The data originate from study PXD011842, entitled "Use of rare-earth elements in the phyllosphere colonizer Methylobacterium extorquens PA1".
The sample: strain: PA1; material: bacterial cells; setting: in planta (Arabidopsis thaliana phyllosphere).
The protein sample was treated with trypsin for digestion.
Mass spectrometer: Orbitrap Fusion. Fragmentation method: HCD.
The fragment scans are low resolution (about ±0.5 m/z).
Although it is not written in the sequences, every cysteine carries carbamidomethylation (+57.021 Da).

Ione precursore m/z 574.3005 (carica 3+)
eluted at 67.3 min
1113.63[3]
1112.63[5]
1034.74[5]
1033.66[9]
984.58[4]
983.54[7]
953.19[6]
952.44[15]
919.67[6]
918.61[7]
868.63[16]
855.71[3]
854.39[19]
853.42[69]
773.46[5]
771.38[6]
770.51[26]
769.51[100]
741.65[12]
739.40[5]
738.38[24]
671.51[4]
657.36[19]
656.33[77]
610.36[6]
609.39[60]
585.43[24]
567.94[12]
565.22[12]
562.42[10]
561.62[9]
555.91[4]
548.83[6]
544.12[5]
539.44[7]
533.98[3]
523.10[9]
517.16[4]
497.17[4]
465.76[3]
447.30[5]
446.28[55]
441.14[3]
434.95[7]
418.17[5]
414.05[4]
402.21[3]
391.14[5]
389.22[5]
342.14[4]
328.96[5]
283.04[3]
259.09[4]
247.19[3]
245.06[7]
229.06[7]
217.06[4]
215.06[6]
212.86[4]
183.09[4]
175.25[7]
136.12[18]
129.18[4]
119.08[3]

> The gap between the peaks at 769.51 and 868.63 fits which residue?
Gap 99.12: valine (V), residue mass 99.07.

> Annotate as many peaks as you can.
175.25 is y1; 389.22 is y3; 446.28 is y4; 609.39 is y5; 738.38 is y6; 853.42 is y7; 952.44 is y8; 585.43 is b5; 656.33 is b6; 769.51 is b7; 868.63 is b8; 434.95 is b8 2+; 983.54 is b9; 1112.63 is b10; 129.18 is a1; 136.12 is imm(Y); 447.30 is y4 13C; 610.36 is y5 13C; 657.36 is b6 13C; 739.40 is y6 13C; 770.51 is b7 13C; 854.39 is y7 13C; 984.58 is b9 13C; 1113.63 is b10 13C

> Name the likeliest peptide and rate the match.
RAEIDALVDEYGLTR
ID confidence: secure
Other contenders: none close